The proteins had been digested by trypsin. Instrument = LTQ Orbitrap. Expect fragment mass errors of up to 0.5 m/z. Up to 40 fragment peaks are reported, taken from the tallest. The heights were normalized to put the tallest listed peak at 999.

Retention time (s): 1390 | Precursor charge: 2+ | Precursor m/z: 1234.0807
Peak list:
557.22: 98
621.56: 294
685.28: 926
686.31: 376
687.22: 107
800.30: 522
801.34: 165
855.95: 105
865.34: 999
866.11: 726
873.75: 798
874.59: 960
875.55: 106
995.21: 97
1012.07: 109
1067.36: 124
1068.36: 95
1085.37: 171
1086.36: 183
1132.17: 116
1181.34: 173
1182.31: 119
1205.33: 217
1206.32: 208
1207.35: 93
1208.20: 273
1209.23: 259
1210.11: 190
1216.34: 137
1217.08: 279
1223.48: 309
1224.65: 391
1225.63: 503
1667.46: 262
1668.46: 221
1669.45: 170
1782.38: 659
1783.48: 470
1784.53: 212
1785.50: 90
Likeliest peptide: GFSSINDQYVDGLRDDSLYFR
Confidence in the match: probable
PTMs: none
Formula: C109H159N29O37
Calculated monoisotopic mass: 2466.1452 Da
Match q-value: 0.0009
Stretches of unproven order: S3-D7, Q8-Y9, V10-D11, G12-D15, S17-R21
Assigned peaks: y10++ at 621.56 | y5+ at 685.28 | y5+ isotope at 686.31 | y6+ at 800.30 | y6+ isotope at 801.34 | y14++ at 873.75 | b9-NH3+ at 995.21 | b9+ at 1012.07 | y19++ at 1132.17 | y20++ at 1205.33 | b11-H2O+ at 1208.20 | b11-H2O+ isotope at 1209.23 | p-H2O++ at 1224.65 | b15+ at 1667.46 | b15+ isotope at 1668.46 | b16+ at 1782.38 | b16+ isotope at 1783.48